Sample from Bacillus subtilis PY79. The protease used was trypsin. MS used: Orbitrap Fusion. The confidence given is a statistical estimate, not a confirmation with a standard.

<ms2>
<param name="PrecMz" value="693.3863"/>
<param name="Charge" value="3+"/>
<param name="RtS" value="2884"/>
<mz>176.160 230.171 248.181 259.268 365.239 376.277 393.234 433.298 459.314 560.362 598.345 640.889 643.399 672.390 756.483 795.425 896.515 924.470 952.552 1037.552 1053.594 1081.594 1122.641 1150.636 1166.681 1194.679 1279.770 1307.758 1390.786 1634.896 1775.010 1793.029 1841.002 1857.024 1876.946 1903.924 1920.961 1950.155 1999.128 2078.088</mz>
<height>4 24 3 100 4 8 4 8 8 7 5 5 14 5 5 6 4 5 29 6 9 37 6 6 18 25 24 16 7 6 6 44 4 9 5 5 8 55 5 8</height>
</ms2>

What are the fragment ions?
y1 +K(+229.16)	376.277
b1 +(+229.16)-Y	393.234
b4 +SK(+229.16)D	952.552
b5 +E	1081.594
b6 +L	1194.679
b7 +I	1307.758
y2-CH4SO	459.314
y3-CH4SO	560.362
a1	365.239
a5	1053.594
a6	1166.681
a7	1279.770
whole tag	230.171

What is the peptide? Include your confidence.
(+229.16)-YSK(+229.16)DELIM(+15.99)TM(+15.99)K(+229.16)
Assignment confidence: very high, 99%

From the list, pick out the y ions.
y1.

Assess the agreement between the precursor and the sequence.
Taking 693.3875 as the calculated m/z, the error equals -1.8 ppm.